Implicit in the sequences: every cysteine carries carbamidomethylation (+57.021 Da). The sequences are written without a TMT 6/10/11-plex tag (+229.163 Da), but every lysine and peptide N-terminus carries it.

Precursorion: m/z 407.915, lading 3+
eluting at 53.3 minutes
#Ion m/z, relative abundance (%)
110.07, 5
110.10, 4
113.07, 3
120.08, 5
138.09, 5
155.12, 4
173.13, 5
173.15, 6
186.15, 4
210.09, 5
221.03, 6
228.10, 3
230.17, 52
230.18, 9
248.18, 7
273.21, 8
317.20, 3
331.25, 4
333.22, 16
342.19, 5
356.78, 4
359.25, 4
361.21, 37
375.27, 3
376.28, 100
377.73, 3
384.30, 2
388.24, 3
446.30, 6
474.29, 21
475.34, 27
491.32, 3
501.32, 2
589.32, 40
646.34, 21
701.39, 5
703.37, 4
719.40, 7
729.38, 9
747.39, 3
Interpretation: MLDGTVK (confidence 99%)
Mods: only the fixed ones | Formula: C48[13C]8H98N10[15N]2O15S | Monoisotopic mass: 1220.7204 Da | Cleavages seen: 6 of 6 | Source protein: Talin-1 (TLN1, Q9Y490) | Location: 92-98 | Taxon: Homo sapiens | Residues the ladder does not order: none
What each peak is: 230.17: tag ion, 333.22: a1, 359.25: y1-NH3, 361.21: b1, 376.28: y1, 446.30: a2, 474.29: b2, 475.34: y2, 589.32: b3, 646.34: b4, 719.40: a5, 729.38: b5-H2O, 747.39: b5

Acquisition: Source organism: Homo sapiens. Sample details: run type: fraction series; material: cells; fraction: 5. The enzyme used for digestion was trypsin. Peptides were fragmented with HCD and the spectra were recorded on Q Exactive HF.